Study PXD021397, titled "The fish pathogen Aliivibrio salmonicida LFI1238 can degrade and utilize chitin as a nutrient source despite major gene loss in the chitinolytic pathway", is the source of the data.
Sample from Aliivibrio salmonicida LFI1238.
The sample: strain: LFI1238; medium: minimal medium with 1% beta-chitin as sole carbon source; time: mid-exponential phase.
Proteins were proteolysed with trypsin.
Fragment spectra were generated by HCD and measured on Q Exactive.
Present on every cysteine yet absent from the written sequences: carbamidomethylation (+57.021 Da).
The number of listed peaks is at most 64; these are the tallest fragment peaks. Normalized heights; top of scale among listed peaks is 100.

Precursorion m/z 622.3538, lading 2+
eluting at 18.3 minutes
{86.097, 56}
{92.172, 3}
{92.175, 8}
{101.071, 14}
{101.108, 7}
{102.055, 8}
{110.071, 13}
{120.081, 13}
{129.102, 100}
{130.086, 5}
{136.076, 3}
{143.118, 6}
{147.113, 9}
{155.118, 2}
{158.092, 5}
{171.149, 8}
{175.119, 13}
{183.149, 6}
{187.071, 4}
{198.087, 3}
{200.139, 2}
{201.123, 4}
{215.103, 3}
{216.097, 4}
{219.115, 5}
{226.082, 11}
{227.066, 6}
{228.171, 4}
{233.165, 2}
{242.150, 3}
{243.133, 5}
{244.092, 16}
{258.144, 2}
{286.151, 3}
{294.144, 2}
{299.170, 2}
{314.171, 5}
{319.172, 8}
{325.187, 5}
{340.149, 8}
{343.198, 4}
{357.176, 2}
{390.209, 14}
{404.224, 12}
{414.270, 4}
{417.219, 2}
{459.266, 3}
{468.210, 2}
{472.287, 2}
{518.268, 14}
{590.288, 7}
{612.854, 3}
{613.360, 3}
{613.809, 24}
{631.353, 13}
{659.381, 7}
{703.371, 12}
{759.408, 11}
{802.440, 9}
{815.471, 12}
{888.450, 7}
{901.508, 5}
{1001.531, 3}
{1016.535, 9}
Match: KVDVVIADTAGR
Probability correct: 0.99
Modified residues: none | Calculated monoisotopic mass: 1242.6932 Da | Matched intensity: 27% | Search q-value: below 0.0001 | Neutral mass: 1242.693 Da | Order not fixed by the main ion series: K1-V2, A7-D8, T9-G11
Matched peaks: 86.097: immonium L/I, 101.108: a1, 158.092: y1-NH3, 175.119: y1, 228.171: b2, 286.151: y3-NH3, 314.171: int. VDV, 325.187: b3-H2O, 343.198: b3, 404.224: y4, 590.288: y6, 703.371: y7, 802.440: y8, 901.508: y9, 1016.535: y10
Looks chimeric with: QDLEQLQAGSR (2+, m/z 622.82): 244.092: b2, 319.172: y3, 357.176: b3, 390.209: y4, 518.268: y5, 631.353: y6, 759.408: y7, 888.450: y8, 1001.531: y9